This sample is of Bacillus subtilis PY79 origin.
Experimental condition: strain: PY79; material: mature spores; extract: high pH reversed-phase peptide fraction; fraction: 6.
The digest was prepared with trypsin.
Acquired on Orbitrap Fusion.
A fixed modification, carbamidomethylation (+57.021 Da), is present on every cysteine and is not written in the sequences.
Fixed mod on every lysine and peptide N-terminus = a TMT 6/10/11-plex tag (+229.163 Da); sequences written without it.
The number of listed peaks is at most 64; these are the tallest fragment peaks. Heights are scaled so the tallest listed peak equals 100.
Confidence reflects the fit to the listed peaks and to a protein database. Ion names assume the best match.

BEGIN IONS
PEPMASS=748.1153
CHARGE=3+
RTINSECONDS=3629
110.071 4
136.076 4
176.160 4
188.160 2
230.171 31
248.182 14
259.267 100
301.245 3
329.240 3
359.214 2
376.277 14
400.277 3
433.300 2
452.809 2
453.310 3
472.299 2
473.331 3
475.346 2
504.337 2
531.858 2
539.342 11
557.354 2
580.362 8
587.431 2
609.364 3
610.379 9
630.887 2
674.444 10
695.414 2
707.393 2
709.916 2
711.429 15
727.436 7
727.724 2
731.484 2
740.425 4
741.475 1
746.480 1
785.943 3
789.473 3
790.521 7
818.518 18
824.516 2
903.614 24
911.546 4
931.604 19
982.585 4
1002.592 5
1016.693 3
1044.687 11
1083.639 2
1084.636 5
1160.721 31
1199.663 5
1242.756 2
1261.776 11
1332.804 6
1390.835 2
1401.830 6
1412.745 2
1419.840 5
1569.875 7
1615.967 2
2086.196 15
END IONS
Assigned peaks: {"376.28": "y1 +K", "539.34": "y2 +Y", "610.38": "y3 +A", "711.43": "y4 +T", "824.52": "y5 +I", "911.55": "y6 +S", "982.59": "y7 +A", "1083.64": "y8 +T", "587.43": "b1 +K", "731.48": "b3 +GS", "818.52": "b4 +S", "931.60": "b5 +I", "1044.69": "b6 +I", "580.36": "b7 2+ +N[Deamidated]", "630.89": "b8 2+ +T", "709.92": "b10 2+ +AS", "1242.76": "b8-H2O", "790.52": "a4", "903.61": "a5", "1016.69": "a6", "136.08": "Imm-Y", "230.17": "intact tag"}
Top candidate: KGSSIIN[Deamidated]TASITAYK
Reliability: 99%
Next best: none found
Mods: deamidation on N7
Chemical formula: C92[13C]12H175N20[15N]3O30
Monoisotopic mass: 2241.3189 Da
Share of listed intensity explained: 40%
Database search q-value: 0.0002
Source protein: Uncharacterized oxidoreductase YhxC (yhxC, P40397)
Residues: 168-182
Species: Bacillus subtilis
Measured neutral mass: 2241.324 Da